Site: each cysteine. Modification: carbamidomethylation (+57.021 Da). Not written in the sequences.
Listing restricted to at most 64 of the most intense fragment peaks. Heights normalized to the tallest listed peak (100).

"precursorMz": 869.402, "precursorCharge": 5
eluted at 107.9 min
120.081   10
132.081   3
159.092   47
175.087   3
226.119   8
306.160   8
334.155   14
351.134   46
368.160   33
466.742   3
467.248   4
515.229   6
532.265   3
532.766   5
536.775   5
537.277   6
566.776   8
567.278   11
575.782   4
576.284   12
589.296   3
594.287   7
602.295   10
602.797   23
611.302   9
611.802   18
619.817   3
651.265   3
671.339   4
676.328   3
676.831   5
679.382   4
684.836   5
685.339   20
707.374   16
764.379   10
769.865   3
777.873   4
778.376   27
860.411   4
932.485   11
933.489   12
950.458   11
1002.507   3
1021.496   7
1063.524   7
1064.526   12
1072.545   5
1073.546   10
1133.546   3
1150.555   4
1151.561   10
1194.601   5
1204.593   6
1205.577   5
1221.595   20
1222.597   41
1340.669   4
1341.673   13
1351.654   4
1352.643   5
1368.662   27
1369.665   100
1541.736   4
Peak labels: 764.379 = y7, 950.458 = y8 +W, 1021.496 = y9 +A, 159.092 = y3-H2O^2, 226.119 = b2-NH3, 120.081 = Imm-F
ID: NKHMNADTDYSIAEAAFNK(ac)GETAMTINGPWAWSNIDTSK at M+1
Probability: 25%
Close rivals: NK(ac)HMNADTDYSIAEAAFNKGETAMTINGPWAWSNIDTSK at M+1 15%; (ac)-NKHMNADTDYSIAEAAFNKGETAMTINGPWAWSNIDTSK at M+1 10%
Same sequence; the site is what is uncertain.
Measured neutral mass: 4341.974 Da (M+1 peak)

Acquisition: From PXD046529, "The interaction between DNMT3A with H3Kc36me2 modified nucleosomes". organism=Homo sapiens. Sample conditions: material: recombinant DNMT3A1 (1-427) in complex with H3Kc36me2 nucleosomes; treatment: EDC/sulfo-NHS cross-linking; extract: gel bands above DNMT3A1 1-427, tryptic digest. The protease used was trypsin. Mass spectrometer used: Orbitrap Fusion Lumos.